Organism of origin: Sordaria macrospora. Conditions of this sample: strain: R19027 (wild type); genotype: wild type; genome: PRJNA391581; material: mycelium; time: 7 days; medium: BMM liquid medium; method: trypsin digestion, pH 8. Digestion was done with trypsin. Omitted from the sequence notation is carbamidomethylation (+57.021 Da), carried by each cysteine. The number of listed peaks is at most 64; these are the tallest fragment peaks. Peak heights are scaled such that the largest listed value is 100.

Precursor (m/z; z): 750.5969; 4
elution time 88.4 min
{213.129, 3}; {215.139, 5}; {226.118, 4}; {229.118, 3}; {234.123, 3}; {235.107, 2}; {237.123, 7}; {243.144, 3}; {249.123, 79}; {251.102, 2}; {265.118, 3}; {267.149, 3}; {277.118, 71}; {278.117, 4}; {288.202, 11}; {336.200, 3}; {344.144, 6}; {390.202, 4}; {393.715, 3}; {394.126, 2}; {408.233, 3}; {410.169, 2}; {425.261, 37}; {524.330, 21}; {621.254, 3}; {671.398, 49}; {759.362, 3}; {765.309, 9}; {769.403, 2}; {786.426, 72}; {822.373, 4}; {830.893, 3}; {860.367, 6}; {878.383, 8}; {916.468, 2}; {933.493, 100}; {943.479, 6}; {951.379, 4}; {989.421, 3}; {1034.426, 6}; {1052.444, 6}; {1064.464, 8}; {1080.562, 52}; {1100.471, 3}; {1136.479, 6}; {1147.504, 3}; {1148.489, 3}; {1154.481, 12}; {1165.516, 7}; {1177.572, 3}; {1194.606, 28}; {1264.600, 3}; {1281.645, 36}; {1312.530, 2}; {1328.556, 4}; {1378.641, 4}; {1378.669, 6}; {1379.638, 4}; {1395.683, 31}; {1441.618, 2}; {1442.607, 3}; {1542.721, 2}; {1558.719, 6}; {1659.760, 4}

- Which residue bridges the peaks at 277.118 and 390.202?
  A residue mass of 113.084, that of leucine or isoleucine (L/I), matches the observed gap of 113.084.

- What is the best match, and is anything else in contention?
  FEIDDYNKEWTYNSNFFDFVHLR (very strong, 99%)

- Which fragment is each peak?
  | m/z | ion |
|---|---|
| 288.20 | y(2) |
| 425.26 | y(3) |
| 524.33 | y(4) |
| 671.40 | y(5) |
| 336.20 | y(5)²⁺ |
| 786.43 | y(6) |
| 393.72 | y(6)²⁺ |
| 933.49 | y(7) |
| 1080.56 | y(8) |
| 1194.61 | y(9) |
| 1281.65 | y(10) |
| 1395.68 | y(11) |
| 277.12 | b(2) |
| 390.20 | b(3) |
| 1441.62 | b(11) |
| 408.23 | y(3)-NH3 |
| 769.40 | y(6)-NH3 |
| 916.47 | y(7)-NH3 |
| 1177.57 | y(9)-NH3 |
| 1264.60 | y(10)-NH3 |
| 1378.64 | y(11)-NH3 |
| 765.31 | b(6)-H2O |
| 1136.48 | b(9)-H2O |
| 249.12 | a(2) |
| 229.12 | ID internal |
| 237.12 | TY-CO internal |
| 243.14 | NK internal |
| 265.12 | TY internal |
| 344.14 | IDD internal |
| 394.13 | DDY internal |
| 410.17 | FFD internal |
| 1379.64 | y(11)-NH3+i |

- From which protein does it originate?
  S-adenosyl-L-methionine-dependent methyltransferase (SMACR_12882, A0A8S8ZDQ9), residues 97 to 119.

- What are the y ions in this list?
  y2, y3, y4, y5, y6, y7, y8, y9, y10 and y11.

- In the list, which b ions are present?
  b2, b3 and b11.

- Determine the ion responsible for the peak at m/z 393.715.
  The ion y(6)²⁺ accounts for m/z 393.715: the last 6 residues (DFVHLR), charge 2+.